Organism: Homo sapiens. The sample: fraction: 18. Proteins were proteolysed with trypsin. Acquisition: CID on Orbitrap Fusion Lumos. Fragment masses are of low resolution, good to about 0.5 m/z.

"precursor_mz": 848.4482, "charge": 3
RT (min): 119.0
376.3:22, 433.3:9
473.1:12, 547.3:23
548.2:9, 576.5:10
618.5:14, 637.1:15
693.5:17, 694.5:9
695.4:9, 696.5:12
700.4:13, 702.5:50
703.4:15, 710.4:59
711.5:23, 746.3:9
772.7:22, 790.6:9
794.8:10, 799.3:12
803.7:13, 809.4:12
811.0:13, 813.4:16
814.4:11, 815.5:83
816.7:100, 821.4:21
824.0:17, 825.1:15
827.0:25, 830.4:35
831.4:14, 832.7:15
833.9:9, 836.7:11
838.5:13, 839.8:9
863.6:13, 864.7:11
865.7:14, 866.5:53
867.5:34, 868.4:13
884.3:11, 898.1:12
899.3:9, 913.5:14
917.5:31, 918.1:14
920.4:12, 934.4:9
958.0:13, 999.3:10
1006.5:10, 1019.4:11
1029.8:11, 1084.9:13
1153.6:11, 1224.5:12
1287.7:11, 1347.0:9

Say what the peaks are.
376.3 → y1
433.3 → y2
547.3 → y3
710.4 → y4
809.4 → y5
866.5 → y6
816.7 → y13 2+
702.5 → b4
815.5 → b5
1287.7 → b9
917.5 → b15 2+
999.3 → b16 2+
1084.9 → b18 2+
830.4 → b13-H2O 2+
548.2 → y3 13C
703.4 → b4 13C
711.5 → y4 13C
867.5 → y6 13C

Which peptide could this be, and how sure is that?
[TMT6plex]-DMIILPEM[Oxidation]VGSM[Oxidation]VGVYNGK[TMT6plex]
Conf.: strong, 85%
Not ruled out: [TMT6plex]-DM[Oxidation]IILPEMVGSM[Oxidation]VGVYNGK[TMT6plex] - very weak, 10%
The fragments leave the site open.

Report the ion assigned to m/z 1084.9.
m/z 1084.9, ion b18 2+, the first 18 residues (DMIILPEMVGSMVGVYNG), charge 2+.

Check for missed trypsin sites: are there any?
No, none.

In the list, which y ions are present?
y1, y2, y3, y4, y5, y6 and y13.